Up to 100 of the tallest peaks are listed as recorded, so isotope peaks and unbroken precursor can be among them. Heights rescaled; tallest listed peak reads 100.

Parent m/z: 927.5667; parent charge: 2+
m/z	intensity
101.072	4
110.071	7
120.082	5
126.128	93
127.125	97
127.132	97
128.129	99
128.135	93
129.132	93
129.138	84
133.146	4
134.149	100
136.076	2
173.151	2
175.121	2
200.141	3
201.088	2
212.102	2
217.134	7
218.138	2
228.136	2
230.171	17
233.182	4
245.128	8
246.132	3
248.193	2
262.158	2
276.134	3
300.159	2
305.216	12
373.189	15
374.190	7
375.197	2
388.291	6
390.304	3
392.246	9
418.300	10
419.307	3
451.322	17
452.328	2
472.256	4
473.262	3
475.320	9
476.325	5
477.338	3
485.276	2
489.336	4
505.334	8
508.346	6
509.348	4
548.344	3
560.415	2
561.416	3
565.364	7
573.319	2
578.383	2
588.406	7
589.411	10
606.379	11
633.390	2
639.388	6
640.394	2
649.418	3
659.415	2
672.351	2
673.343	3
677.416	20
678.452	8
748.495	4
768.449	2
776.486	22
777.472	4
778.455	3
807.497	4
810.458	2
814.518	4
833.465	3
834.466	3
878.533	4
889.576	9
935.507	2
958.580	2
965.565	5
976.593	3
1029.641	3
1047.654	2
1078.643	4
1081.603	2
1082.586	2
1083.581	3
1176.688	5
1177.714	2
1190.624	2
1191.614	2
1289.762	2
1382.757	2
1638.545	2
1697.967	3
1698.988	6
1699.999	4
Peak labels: 451.322 (y1) | 565.364 (y2) | 678.452 (y3) | 807.497 (y4) | 878.533 (y5) | 965.565 (y6) | 1078.643 (y7) | 1177.714 (y8) | 392.246 (b1) | 505.334 (b2) | 606.379 (b3) | 677.416 (b4) | 776.486 (b5) | 889.576 (b6) | 976.593 (b7) | 1047.654 (b8) | 1176.688 (b9) | 1289.762 (b10) | 548.344 (y2-NH3) | 659.415 (b4-H2O) | 958.580 (b7-H2O) | 1029.641 (b8-H2O) | 477.338 (a2) | 578.383 (a3) | 649.418 (a4) | 748.495 (a5) | 305.216 (tag ion) | 126.128 (reporter) | 127.125 (reporter) | 127.132 (reporter) | 128.129 (reporter) | 128.135 (reporter) | 129.132 (reporter) | 129.138 (reporter) | 133.146 (reporter) | 134.149 (reporter) | 452.328 (y1 M+1)
Potential peptides:
#1 (+304.21)-SLTAVLSAELNK(+304.21): 0.99
Modified residues: a TMTpro tag on the N-terminus and a TMTpro tag on K12 | Molecular formula: C70[13C]14H146N16[15N]4O25 | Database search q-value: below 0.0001 | Protein match: Reticulon-4 (Rtn4, Q99P72) | Species: Mus musculus | Order not fixed by the main ion series: none

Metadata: The sample material stems from Mus musculus. Sample details: material: medial prefrontal cortex. Proteolytic enzyme: trypsin. MS instrument: Orbitrap Fusion Lumos.